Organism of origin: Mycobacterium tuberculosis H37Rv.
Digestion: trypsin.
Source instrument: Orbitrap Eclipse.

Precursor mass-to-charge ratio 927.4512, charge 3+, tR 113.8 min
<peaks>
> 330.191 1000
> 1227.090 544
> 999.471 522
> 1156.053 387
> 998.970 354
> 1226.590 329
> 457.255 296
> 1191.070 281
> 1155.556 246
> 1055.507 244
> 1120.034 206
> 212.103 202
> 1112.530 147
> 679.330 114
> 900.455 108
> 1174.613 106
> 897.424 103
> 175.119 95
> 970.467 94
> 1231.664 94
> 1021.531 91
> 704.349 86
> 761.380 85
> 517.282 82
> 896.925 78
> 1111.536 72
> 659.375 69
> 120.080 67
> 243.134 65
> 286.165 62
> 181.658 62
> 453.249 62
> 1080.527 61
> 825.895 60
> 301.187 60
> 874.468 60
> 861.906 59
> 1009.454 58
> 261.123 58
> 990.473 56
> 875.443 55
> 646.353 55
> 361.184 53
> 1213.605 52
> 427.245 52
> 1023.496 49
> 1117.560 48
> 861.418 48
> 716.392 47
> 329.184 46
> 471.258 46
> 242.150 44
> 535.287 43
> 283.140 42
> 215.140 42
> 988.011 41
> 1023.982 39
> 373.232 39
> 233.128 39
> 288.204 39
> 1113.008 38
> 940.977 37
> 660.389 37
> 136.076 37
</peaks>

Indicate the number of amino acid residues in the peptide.
28 residues.

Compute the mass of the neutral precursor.
Taking the proton mass 1.00728 off the m/z and then multiplying by 3 gives 2779.332 Da.

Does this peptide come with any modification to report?
Yes. Present: carbamidomethylation on C21.

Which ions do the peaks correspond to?
175.12 y1 +R
361.18 y3 +GE
1009.45 y9
704.35 y12^2 +RIE
825.90 y15^2 +GAD
861.42 y16^2 +A
896.93 y17^2 +A
970.47 y18^2 +F
998.97 y19^2 +G
1055.51 y20^2 +L
1120.03 y21^2 +E
1155.56 y22^2 +A
1191.07 y23^2 +A
1226.59 y24^2 +A
329.18 b4
471.26 b6 +AA
1111.54 y21-NH3^2
212.10 b3-H2O
453.25 b6-H2O
301.19 a4
242.15 AVA internal
120.08 Imm-F
897.42 y17^2 iso1
999.47 y19^2 iso1
1156.05 y22^2 iso1
1227.09 y24^2 iso1

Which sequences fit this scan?
GTAVAAAELGFAAGADRIEGC(+57.02)LFGNGER (high)

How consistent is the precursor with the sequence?
Calc. m/z 927.4522, error -1.1 ppm.